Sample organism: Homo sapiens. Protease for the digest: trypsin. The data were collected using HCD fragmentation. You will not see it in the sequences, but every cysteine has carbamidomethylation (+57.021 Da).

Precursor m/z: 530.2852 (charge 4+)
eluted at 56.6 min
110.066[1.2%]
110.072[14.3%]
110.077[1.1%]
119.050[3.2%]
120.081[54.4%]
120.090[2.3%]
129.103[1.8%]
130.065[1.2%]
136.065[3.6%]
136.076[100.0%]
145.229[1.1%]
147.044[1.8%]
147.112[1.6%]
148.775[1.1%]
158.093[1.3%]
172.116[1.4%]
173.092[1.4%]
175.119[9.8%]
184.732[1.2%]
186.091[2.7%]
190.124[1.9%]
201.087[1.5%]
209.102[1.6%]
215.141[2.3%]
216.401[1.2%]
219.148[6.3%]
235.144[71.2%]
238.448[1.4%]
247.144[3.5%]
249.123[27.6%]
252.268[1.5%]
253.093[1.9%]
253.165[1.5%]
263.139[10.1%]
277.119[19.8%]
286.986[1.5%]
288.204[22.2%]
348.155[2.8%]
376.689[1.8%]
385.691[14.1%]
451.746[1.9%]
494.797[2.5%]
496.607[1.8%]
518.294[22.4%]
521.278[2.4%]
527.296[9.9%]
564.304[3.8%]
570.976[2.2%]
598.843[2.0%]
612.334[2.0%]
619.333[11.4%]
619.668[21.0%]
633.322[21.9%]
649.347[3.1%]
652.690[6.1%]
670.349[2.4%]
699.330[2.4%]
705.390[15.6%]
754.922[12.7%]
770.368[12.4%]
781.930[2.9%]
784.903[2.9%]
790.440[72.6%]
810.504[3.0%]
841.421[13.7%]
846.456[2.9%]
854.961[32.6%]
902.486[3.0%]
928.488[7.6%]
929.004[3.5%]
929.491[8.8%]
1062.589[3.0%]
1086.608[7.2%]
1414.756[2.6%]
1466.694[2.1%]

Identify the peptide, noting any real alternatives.
YVFEAVIRWIAHDTEIR
Est. probability: 0.99

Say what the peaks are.
175.119 -> y1, 288.204 -> y2, 518.294 -> y4, 633.322 -> y5, 385.691 -> y6²⁺, 841.421 -> y7, 705.390 -> y11²⁺, 754.922 -> y12²⁺, 790.440 -> y13²⁺, 527.296 -> y13³⁺, 854.961 -> y14²⁺, 928.488 -> y15²⁺, 619.333 -> y15³⁺, 263.139 -> b2, 158.093 -> y1-NH3, 376.689 -> y6-H2O²⁺, 781.930 -> y13-NH3²⁺, 846.456 -> y14-NH3²⁺, 235.144 -> a2, 173.092 -> internal-EA-CO, 201.087 -> internal-EA, 209.102 -> internal-AH, 219.148 -> internal-VF-CO, 247.144 -> internal-VF, 249.123 -> internal-FE-CO, 253.093 -> internal-HD, 277.119 -> internal-FE, 348.155 -> internal-FEA, 110.072 -> H immonium, 120.081 -> F immonium, 136.076 -> Y immonium, 619.668 -> y15³⁺ isotope

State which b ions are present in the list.
b2.

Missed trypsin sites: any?
Cleavage did not occur after R8; the total is 1.

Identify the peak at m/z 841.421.
The ion at m/z 841.421 is y7, corresponding to the last 7 residues (AHDTEIR), charge 1+.